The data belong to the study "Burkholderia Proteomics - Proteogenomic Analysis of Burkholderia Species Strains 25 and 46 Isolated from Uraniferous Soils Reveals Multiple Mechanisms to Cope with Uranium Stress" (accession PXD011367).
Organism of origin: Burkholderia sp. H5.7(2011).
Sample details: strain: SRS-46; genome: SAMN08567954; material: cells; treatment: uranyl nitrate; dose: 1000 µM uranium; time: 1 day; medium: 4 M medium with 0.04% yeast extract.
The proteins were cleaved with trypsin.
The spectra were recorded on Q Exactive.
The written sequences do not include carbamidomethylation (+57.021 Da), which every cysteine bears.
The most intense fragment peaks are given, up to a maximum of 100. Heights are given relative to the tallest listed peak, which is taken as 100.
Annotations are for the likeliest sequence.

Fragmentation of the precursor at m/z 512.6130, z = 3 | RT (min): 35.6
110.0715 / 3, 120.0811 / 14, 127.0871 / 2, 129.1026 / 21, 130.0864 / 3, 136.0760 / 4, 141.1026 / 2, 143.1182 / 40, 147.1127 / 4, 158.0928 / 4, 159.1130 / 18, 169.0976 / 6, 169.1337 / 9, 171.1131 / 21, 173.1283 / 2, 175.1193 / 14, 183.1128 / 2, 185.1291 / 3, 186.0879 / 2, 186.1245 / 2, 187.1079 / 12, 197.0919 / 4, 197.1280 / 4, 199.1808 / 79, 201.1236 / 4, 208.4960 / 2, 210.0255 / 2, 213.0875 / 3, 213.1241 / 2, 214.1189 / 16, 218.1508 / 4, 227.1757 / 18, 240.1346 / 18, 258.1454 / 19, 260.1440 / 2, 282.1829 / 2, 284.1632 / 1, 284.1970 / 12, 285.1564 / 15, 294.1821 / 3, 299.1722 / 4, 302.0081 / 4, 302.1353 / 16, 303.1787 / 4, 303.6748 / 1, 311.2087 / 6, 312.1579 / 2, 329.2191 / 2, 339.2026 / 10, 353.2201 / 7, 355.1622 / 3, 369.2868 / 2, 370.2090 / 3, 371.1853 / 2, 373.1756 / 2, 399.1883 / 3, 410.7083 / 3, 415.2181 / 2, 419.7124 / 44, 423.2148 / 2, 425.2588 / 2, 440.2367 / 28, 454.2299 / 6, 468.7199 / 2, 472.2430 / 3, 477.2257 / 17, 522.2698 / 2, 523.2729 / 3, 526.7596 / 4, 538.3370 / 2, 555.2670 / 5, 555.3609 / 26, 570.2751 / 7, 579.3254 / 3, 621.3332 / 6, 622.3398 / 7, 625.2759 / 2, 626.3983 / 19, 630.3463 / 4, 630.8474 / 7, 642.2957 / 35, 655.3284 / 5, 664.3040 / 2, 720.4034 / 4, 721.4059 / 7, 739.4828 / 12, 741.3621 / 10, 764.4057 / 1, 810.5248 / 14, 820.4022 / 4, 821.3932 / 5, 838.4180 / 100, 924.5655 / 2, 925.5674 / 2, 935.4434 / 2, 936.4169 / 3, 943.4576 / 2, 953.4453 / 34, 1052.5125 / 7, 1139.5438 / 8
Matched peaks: 175.1193: y1+ +R; 303.1787: y2+ +Q; 440.2367: y3+ +H; 555.2670: y4+ +D; 642.2957: y5+ +S; 741.3621: y6+ +V; 371.1853: y6++; 838.4180: y7+ +P; 419.7124: y7++; 953.4453: y8+ +D; 477.2257: y8++; 1052.5125: y9+ +V; 526.7596: y9++; 1139.5438: y10+ +S; 570.2751: y10++; 655.3284: y12++ +GL; 227.1757: b2+ +II; 284.1970: b3+ +G; 158.0928: y1-NH3+; 423.2148: y3-NH3+; 820.4022: y7-H2O+; 821.3932: y7-NH3+; 410.7083: y7-H2O++; 936.4169: y8-NH3+; 199.1808: a2+; 143.1182: internal-IG-CO; 159.1130: internal-SV-CO; 169.0976: internal-SV-H2O; 169.1337: internal-PV-CO; 171.1131: internal-IG; 173.1283: internal-LS-CO; 183.1128: internal-LS-H2O; 187.1079: internal-SV; 197.1280: internal-PV; 201.1236: internal-LS; 213.0875: internal-DP; 240.1346: internal-GLS-H2O; 258.1454: internal-GLS; 284.1632: internal-PVS; 302.1353: internal-SVD; 312.1579: internal-VDP; 399.1883: internal-SVDP; 415.2181: internal-LSVD; 664.3040: internal-PVSDHQ; 110.0715: immonium H
Potential peptides:
  IIGLSVDPVSDHQR (prob. 0.99)
Theoretical neutral mass: 1534.8104 Da; Error: +4.4 ppm; Bonds covered: 12 of 13; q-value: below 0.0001; Measured neutral mass: 1534.817 Da; Order not fixed by the main ion series: none